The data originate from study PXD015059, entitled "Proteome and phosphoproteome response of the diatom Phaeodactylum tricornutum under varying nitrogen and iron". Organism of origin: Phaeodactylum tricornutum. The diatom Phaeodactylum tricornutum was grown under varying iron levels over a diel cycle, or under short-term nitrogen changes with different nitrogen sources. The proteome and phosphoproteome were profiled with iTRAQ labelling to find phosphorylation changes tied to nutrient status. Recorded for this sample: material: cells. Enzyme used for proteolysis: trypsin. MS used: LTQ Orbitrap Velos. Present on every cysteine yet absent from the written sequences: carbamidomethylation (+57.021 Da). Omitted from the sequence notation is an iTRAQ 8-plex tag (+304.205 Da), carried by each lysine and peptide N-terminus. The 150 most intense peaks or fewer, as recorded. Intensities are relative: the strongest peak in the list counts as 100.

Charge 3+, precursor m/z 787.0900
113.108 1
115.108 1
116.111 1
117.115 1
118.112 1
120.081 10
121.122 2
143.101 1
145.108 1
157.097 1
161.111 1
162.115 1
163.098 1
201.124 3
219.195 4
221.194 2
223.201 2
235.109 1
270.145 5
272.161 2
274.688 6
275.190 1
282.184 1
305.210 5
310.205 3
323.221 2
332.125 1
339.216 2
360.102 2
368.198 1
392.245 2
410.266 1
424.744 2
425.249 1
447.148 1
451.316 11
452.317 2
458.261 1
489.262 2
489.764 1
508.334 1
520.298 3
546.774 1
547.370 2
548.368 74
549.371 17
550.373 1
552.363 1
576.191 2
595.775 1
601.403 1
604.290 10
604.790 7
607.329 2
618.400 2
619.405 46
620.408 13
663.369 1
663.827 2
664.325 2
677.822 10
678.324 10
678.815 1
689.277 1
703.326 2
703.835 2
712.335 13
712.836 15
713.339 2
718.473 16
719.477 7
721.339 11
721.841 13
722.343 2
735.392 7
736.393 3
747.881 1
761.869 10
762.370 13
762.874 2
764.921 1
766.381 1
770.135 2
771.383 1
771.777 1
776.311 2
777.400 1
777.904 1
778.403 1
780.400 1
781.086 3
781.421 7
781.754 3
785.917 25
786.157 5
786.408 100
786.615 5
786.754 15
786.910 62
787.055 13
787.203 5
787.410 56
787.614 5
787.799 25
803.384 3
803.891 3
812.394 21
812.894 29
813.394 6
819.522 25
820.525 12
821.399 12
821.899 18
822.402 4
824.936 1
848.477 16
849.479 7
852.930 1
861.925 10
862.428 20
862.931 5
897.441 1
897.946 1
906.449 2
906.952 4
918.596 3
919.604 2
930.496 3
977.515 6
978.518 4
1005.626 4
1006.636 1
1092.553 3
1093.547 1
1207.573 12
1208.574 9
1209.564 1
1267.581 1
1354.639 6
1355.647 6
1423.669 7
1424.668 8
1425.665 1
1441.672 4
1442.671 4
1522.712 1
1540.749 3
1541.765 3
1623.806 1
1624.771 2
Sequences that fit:
- SQSGAIEDDFSVTVAPK, 0.99
Theoretical neutral mass: 2358.2528 Da; Cleavages seen: 15 of 16; Protein's organism: Phaeodactylum tricornutum; Order not shown by the fragments: G4-A5
Labelled peaks:
  451.316 y1
  548.368 y2
  274.688 y2^2+
  619.405 y3
  310.205 y3^2+
  718.473 y4
  819.522 y5
  410.266 y5^2+
  918.596 y6
  1005.626 y7
  392.245 b1
  520.298 b2
  607.329 b3
  735.392 b5
  848.477 b6
  977.515 b7
  1092.553 b8
  1207.573 b9
  1354.639 b10
  1441.672 b11
  1540.749 b12
  747.881 y11-17^2+
  1423.669 b11-18
  1424.668 b11-17
  1522.712 b12-18
  1624.771 b13-17
  781.086 prec-18^3+
  781.421 prec-17^3+
  201.124 int(VT)
  235.109 int(FS)
  272.161 int(TVA)
  360.102 int(EDD)
  305.210 intact tag
  113.108 tag reporter
  115.108 tag reporter
  116.111 tag reporter
  117.115 tag reporter
  118.112 tag reporter
  121.122 tag reporter
  275.190 y2^2+ M+1
  452.317 y1 M+1
  549.371 y2 M+1
  550.373 y2 M+2
  620.408 y3 M+1
  719.477 y4 M+1
  736.393 b5 M+1
  781.754 prec-17^3+ M+1
  820.525 y5 M+1
  849.479 b6 M+1
  919.604 y6 M+1
  978.518 b7 M+1
  1006.636 y7 M+1
  1093.547 b8 M+1
  1208.574 b9 M+1
  1355.647 b10 M+1
  1425.665 b11-17 M+1
  1442.671 b11 M+1
  1541.765 b12 M+1